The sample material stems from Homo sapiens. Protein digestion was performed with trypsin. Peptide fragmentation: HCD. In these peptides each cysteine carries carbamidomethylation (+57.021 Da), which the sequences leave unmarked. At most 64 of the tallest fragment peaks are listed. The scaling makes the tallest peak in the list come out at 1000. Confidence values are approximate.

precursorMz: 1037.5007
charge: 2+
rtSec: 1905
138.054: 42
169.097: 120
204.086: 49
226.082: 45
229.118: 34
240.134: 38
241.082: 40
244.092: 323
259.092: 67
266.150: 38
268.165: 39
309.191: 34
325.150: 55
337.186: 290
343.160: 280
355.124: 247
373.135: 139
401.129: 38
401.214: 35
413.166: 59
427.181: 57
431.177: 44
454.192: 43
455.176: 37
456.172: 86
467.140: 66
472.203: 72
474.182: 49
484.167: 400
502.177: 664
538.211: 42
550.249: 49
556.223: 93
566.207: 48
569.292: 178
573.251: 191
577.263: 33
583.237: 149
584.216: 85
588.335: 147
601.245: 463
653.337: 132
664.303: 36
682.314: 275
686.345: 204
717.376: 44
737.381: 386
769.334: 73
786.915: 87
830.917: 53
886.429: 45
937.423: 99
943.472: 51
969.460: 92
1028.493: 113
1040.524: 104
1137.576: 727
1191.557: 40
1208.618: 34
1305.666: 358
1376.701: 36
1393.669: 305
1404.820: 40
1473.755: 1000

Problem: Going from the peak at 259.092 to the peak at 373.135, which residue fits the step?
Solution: Taking the difference yields 114.043, in agreement with asparagine (N), residue mass 114.043.

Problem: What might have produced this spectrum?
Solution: EENEVPAPAPPPEEPSKEK 99%

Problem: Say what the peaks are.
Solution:
1473.755 y14
1137.576 y10
502.177 b4
601.245 b5
484.167 b4-H2O
737.381 y14^2
1305.666 y12
244.092 internal EN
337.186 internal PAPA
343.160 internal NEV
355.124 b3-H2O
573.251 a5
569.292 y10^2
583.237 b5-H2O
588.335 y5
373.135 b3
653.337 y12^2
169.097 internal PA
1028.493 prec-H2O^2
1040.524 y9
937.423 b9
786.915 y15^2
584.216 b5-NH3
769.334 b7
472.203 internal ENEV
259.092 b2
325.150 internal NEV-H2O
943.472 y8
474.182 a4
550.249 internal PPPEE
226.082 internal EN-H2O
717.376 y6
241.082 b2-H2O
268.165 internal VPA
266.150 internal PAP
240.134 internal APA
1376.701 y13
1208.618 y11
229.118 internal EV

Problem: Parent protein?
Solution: Myosin-binding protein C, slow-type (MYBPC1, Q00872), residues 8 to 26.

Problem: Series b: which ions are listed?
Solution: b2, b3, b4, b5, b7 and b9.